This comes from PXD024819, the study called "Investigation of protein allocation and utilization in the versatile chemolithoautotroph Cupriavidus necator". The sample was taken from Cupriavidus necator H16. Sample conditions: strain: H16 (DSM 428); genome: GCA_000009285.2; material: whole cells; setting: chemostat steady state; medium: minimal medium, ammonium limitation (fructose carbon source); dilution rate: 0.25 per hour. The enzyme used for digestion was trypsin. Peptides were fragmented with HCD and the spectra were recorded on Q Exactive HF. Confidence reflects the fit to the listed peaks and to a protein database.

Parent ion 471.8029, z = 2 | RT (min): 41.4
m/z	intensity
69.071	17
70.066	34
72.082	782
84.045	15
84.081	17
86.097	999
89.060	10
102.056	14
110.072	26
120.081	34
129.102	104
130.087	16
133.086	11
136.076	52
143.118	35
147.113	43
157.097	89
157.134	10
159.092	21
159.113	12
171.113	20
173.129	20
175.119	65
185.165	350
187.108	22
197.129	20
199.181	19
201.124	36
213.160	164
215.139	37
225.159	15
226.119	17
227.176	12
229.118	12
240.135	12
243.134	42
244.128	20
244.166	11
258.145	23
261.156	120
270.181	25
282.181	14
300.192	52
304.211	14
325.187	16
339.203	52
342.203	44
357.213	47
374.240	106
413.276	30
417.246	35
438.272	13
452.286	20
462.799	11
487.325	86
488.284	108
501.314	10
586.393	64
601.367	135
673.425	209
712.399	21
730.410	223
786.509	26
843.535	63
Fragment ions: 72.082: immonium V; 84.081: immonium K-17; 86.097: immonium L/I; 129.102: a2; 130.087: y1-17; 143.118: internal GI-28; 147.113: y1; 157.097: b2; 159.113: internal SV-28; 171.113: internal GI; 173.129: internal IS-28; 187.108: internal SV; 199.181: internal IL-28; 201.124: internal IS; 227.176: internal IL; 240.135: internal GIS-18; 244.128: y2-17; 244.166: y4(2+); 258.145: internal GIS; 261.156: y2; 270.181: b3; 282.181: internal ISV-18; 300.192: internal ISV; 339.203: b4-18; 357.213: b4; 374.240: y3; 413.276: internal ISVI; 438.272: b5-18; 462.799: p-18(2+); 487.325: y4; 586.393: y5; 673.425: y6; 786.509: y7; 843.535: y8
Top candidate: VGISVILNK - 99%
Monoisotopic mass: 941.5910 Da
Error: +0.3 ppm
Bonds covered: 8 of 8
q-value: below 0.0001
Neutral mass: 941.591 Da
Residues the ladder does not order: none
Looks chimeric with: VLELALER (2+, m/z 471.78): 175.119: y1; 213.160: b2; 342.203: b3; 417.246: y3; 488.284: y4; 601.367: y5; 730.410: y6